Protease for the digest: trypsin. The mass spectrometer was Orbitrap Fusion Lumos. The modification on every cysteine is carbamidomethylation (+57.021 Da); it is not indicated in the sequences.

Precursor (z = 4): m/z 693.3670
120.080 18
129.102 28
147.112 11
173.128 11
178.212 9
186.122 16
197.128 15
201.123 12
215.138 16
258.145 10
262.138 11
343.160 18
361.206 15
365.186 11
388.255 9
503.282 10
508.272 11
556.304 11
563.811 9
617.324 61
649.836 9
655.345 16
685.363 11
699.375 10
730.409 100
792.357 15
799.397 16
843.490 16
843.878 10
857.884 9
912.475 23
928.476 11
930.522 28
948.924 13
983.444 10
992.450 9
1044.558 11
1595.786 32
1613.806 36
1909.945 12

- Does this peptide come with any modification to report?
  No reportable modification.

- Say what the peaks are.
  129.102 = y1-H2O+; 147.112 = y1+; 173.128 = internal SL-CO; 186.122 = b2+; 201.123 = internal SL; 258.145 = y2-NH3+; 343.160 = internal IND; 388.255 = y3+; 503.282 = y4+; 556.304 = b5+; 617.324 = y5+; 649.836 = b11++; 685.363 = b6+; 699.375 = b12++; 730.409 = y6+; 799.397 = b7+; 843.490 = y7+; 912.475 = b8+; 930.522 = y8+; 1044.558 = y9+; 1595.786 = b14-H2O+; 1613.806 = b14+; 1909.945 = b17-H2O+

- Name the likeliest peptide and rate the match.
  GKQEIENLKEEVESLNSLINDLQK
Estimated confidence: firm, 99%

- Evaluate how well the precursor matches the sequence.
  The error is -0.3 ppm relative to the theoretical m/z of 693.3672.

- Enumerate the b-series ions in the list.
  b2, b5, b6, b7, b8, b11, b12 and b14.

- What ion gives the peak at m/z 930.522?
  At m/z 930.522: y8+, corresponding to the last 8 residues (SLINDLQK), charge 1+.

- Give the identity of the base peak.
  The ion y6+ gives the peak at m/z 730.409; it corresponds to the last 6 residues (INDLQK), charge 1+.